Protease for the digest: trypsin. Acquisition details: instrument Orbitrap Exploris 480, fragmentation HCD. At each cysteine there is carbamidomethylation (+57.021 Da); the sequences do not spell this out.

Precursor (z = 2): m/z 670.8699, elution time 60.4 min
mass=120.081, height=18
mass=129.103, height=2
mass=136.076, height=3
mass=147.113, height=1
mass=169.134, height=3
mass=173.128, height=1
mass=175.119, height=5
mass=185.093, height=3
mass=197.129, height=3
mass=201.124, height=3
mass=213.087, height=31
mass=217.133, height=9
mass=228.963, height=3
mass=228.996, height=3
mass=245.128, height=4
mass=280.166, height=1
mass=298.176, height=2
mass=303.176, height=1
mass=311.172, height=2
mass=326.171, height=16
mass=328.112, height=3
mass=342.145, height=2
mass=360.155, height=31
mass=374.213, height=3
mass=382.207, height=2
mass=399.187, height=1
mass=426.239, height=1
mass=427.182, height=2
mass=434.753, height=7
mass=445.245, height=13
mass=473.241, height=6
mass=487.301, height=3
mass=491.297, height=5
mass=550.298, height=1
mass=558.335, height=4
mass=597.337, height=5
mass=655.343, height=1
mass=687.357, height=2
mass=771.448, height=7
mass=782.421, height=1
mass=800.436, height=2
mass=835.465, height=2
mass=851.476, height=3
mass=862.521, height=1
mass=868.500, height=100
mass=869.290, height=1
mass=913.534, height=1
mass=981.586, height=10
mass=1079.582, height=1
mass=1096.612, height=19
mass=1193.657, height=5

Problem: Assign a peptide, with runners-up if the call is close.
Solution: FPDLPVNALAQR - 99%

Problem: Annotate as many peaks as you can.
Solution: 120.081 imm. F, 169.134 internal-PV-CO, 175.119 y1, 185.093 internal-PD-CO, 197.129 internal-PV, 213.087 internal-PD, 217.133 a2, 245.128 b2, 303.176 y2, 311.172 internal-PVN, 326.171 internal-PDL, 342.145 b3-H2O, 360.155 b3, 374.213 y3, 382.207 internal-PVNA, 426.239 y8-NH3²⁺, 434.753 y8²⁺, 445.245 a4, 473.241 b4, 487.301 y4, 491.297 y9²⁺, 558.335 y5, 597.337 y11²⁺, 771.448 y7, 851.476 y8-NH3, 868.500 y8, 981.586 y9, 1079.582 y10-NH3, 1096.612 y10, 1193.657 y11

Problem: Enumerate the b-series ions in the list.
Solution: b2, b3 and b4.

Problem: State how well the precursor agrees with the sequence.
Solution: The expected m/z is 670.8697, making the error +0.3 ppm.

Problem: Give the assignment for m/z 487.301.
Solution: The ion y4 gives the peak at m/z 487.301; it corresponds to the last 4 residues (LAQR), charge 1+.